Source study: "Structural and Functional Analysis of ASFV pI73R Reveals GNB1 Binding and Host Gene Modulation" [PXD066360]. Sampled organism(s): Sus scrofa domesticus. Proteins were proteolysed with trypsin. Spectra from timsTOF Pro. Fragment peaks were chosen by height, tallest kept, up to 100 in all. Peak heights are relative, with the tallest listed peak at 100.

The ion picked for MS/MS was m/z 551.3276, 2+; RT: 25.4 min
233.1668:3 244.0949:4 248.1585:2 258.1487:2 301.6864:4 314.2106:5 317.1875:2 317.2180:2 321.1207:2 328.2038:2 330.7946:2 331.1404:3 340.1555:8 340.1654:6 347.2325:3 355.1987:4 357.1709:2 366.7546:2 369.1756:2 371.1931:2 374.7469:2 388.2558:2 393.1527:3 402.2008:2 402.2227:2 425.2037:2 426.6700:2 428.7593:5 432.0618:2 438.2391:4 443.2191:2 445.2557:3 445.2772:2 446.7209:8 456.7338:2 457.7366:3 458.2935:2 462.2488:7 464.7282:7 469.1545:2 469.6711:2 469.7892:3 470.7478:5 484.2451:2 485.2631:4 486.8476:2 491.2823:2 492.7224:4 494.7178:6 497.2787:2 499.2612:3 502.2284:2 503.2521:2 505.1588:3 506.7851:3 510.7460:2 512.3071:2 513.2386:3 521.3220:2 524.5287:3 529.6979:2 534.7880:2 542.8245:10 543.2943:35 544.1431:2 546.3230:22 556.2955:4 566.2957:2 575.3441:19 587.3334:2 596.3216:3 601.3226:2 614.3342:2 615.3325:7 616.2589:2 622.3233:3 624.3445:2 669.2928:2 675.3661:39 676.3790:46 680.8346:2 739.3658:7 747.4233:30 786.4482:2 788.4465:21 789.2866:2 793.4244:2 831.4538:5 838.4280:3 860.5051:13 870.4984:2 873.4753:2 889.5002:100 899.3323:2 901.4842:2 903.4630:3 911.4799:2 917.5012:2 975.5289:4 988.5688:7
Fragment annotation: 388.2558 -> y3 +IQK, 445.2772 -> y4 +G, 546.3230 -> y5 +T, 675.3661 -> y6 +E, 788.4465 -> y7 +L, 889.5002 -> y8 +T, 445.2557 -> y8++, 988.5688 -> y9 +V, 314.2106 -> b3 +LVT, 258.1487 -> y2-NH3, 542.8245 -> p-NH3++
Putative IDs:
1. LVTLETGIQK 0.99
Modified residues: none
Chemical formula: C49H88N12O16
Backbone bonds with an ion: 7 of 9
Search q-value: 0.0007
Measured neutral mass: 1100.641 Da
Order not fixed by the main ion series: I8-K10